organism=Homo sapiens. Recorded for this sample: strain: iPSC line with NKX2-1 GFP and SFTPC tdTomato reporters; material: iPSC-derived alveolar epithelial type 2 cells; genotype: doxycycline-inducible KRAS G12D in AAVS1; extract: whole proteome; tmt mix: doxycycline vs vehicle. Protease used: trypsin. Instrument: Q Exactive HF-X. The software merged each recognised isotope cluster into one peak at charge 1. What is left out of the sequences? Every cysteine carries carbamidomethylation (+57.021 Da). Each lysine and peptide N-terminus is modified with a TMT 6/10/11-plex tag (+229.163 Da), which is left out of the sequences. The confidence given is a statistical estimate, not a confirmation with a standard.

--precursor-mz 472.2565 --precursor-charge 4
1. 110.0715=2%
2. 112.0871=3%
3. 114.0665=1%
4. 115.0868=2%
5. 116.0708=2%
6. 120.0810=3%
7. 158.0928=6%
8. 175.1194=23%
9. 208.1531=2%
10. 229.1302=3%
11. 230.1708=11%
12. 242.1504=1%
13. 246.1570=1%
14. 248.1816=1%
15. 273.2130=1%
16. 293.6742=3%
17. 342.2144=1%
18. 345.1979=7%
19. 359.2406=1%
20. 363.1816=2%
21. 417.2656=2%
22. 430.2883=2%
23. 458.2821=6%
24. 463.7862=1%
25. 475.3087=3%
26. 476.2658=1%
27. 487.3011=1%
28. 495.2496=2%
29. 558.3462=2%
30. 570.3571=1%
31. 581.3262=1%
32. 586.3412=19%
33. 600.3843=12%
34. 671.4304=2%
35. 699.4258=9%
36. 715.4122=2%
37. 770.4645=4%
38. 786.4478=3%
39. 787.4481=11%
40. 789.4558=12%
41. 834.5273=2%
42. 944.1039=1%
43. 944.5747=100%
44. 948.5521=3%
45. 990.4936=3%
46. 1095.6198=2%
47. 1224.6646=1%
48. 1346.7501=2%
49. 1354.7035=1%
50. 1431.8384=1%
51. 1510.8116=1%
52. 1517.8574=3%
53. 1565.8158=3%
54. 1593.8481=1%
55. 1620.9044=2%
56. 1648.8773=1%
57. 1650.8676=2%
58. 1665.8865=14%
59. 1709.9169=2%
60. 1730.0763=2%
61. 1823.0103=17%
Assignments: 175.1194 is y1; 363.1816 is y3; 476.2658 is y4; 417.2656 is y5^2+; 948.5521 is y6; 1095.6198 is y7; 1224.6646 is y8; 158.0928 is y1-17; 1346.7501 is b7-64; 112.0871 is immonium R-17; 120.0810 is immonium F; 230.1708 is whole tag
Candidates:
1. M[Oxidation]REEFDKIGMR - 90%
Modified residues: oxidation on M1; Chemical formula: C75[13C]8H138N20[15N]2O23S2; Error: +0.7 ppm; Matched intensity: 17%; Protein match: Cleavage and polyadenylation specificity factor subunit 5 (NUDT21, O43809); Position in protein: 67-77; Protein's organism: Homo sapiens; Order taken from the database: M1-E3, G9-M10